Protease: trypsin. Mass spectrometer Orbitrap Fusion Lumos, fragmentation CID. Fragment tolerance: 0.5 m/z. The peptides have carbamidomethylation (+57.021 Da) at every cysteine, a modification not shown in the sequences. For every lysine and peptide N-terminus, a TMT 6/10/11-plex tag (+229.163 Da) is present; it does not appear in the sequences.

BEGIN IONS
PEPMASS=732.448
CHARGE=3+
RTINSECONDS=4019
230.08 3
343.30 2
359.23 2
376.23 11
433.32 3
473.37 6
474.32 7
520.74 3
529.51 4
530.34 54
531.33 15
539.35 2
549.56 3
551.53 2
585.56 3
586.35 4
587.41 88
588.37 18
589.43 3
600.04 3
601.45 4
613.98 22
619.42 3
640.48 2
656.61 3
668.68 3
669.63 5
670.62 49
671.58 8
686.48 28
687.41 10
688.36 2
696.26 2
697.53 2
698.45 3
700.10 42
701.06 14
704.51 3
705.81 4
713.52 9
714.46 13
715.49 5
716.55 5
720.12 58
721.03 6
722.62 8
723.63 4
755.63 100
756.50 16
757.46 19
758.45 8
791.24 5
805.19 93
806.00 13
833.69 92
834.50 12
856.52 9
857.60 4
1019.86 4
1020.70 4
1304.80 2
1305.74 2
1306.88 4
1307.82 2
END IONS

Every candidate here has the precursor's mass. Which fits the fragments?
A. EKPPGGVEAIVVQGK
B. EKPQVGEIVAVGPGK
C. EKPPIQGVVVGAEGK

B fits best. In terms of matched b and y ions, the counts are 5 for A, 18 for B and 6 for C.

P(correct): 0.99
Annotation: y(1) at 376.23, y(2) at 433.32, y(3) at 530.34, y(4) at 587.41, y(5) at 686.48, y(6) at 757.46, y(7) at 856.52, b(2) at 716.55, b(7)^2 at 613.98, b(8)^2 at 670.62, b(9)^2 at 720.12, b(10)^2 at 755.63, b(11)^2 at 805.19, b(12)^2 at 833.69, b(2)-18 at 698.45, y(3)+i at 531.33, y(4)+i at 588.37, y(5)+i at 687.41, y(6)+i at 758.45, y(7)+i at 857.60